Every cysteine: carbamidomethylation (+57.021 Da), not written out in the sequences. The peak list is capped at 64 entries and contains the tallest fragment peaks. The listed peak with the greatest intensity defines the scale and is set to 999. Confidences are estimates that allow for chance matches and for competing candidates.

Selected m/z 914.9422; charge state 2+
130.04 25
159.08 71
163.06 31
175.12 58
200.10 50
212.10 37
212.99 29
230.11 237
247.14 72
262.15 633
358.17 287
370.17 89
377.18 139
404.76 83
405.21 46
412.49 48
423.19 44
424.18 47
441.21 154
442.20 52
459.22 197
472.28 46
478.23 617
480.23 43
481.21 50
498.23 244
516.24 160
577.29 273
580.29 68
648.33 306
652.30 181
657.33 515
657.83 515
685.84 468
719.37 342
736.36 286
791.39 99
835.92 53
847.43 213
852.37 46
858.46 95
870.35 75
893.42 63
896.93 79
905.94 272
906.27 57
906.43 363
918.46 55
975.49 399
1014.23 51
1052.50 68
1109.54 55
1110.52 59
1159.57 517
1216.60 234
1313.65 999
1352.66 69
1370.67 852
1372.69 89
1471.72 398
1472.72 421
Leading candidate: TGAQTGPGPSGAQAAVTDSR
Certainty: very strong
Calculated mass: 1827.8711 Da; Precursor error: -0.7 ppm; Intensity explained: 89%; Bond coverage: 17 of 19; From protein: Protocadherin alpha-C2 (PCDHAC2, Q9Y5I4); Residues: 811-830; Protein's organism: Homo sapiens; Measured neutral mass: 1827.870 Da; Residues the ladder does not order: T1-G2, P9-S10
Fragment matches:
y1: 175.12
y2: 262.15
y3: 377.18
y4: 478.23
y5: 577.29
y6: 648.33
y7: 719.37
y8: 847.43
y9: 918.46
y10: 975.49
y12: 1159.57
y12^2: 580.29
y13: 1216.60
y14: 1313.65
y14^2: 657.33
y15: 1370.67
y15^2: 685.84
y16: 1471.72
y16^2: 736.36
y18^2: 835.92
b2: 159.08
b3: 230.11
b4: 358.17
b5: 459.22
b6: 516.24
b13: 1110.52
y15-H2O: 1352.66
y17-H2O^2: 791.39
b3-H2O: 212.10
b5-H2O: 441.21
b6-H2O: 498.23
b8-H2O: 652.30
b11-H2O: 893.42
parent-H2O^2: 905.94
parent-NH3^2: 906.43
int(AQ): 200.10
y14^2 isotope: 657.83
y16 isotope: 1472.72

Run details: The sample was obtained from Homo sapiens. Method used for fragmentation: HCD.